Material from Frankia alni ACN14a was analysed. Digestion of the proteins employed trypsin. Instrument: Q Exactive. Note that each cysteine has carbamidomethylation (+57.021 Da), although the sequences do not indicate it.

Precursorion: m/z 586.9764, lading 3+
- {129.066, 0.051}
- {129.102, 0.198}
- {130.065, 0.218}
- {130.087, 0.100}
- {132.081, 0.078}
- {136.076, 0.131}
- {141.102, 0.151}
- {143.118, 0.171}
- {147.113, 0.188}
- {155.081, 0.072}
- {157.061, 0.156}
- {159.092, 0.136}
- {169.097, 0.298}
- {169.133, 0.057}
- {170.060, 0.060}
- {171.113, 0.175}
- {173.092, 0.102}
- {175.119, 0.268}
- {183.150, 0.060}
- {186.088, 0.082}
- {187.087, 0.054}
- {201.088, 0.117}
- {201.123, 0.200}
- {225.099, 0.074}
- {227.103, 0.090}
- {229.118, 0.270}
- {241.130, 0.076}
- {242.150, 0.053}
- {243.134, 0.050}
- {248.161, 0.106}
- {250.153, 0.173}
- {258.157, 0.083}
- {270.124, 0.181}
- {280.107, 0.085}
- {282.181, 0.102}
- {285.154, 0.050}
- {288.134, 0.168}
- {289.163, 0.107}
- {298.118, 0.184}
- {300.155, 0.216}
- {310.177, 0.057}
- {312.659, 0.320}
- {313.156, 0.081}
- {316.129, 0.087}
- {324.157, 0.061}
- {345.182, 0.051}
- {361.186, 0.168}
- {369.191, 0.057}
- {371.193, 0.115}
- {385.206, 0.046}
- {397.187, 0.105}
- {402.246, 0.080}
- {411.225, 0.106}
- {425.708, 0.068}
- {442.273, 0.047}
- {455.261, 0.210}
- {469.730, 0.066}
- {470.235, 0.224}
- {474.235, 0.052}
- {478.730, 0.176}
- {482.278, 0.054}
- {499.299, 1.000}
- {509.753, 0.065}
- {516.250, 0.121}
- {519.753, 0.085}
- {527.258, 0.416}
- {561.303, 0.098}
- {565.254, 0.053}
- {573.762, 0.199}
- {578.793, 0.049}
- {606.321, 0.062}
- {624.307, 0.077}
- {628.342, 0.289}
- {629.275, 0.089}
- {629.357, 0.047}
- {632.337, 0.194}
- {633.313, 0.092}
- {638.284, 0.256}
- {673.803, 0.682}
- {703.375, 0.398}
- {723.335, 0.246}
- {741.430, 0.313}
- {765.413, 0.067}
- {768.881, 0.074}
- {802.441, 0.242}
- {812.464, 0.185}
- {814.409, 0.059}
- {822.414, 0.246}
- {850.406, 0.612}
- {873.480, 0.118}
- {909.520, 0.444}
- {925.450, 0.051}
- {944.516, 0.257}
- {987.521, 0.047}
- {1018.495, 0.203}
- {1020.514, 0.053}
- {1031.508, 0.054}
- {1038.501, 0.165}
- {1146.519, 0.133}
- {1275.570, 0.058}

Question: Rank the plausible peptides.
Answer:
1. TRPDGPPEPALEPIGGR	very strong, 99%

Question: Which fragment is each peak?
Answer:
* 175.119 = y1+
* 289.163 = y3+
* 402.246 = y4+
* 499.299 = y5+
* 250.153 = y5++
* 628.342 = y6+
* 741.430 = y7+
* 812.464 = y8+
* 909.520 = y9+
* 455.261 = y9++
* 258.157 = b2+
* 470.235 = b4+
* 527.258 = b5+
* 624.307 = b6+
* 312.659 = b6++
* 361.186 = b7++
* 850.406 = b8+
* 425.708 = b8++
* 474.235 = b9++
* 1018.495 = b10+
* 509.753 = b10++
* 482.278 = y5-NH3+
* 241.130 = b2-NH3+
* 822.414 = a8+
* 282.181 = internal-PAL
* 324.157 = internal-PPE
* 369.191 = internal-RPD
* 411.225 = internal-EPAL
Another precursor seems to contribute: VEAAVAASLADR, charge 2, m/z 586.82; its peaks: b2+ 229.118, b3+ 300.155, b4+ 371.193, y5+ 561.303, y6+ 632.337, y7+ 703.375, y8+ 802.441, y9+ 873.480, y10+ 944.516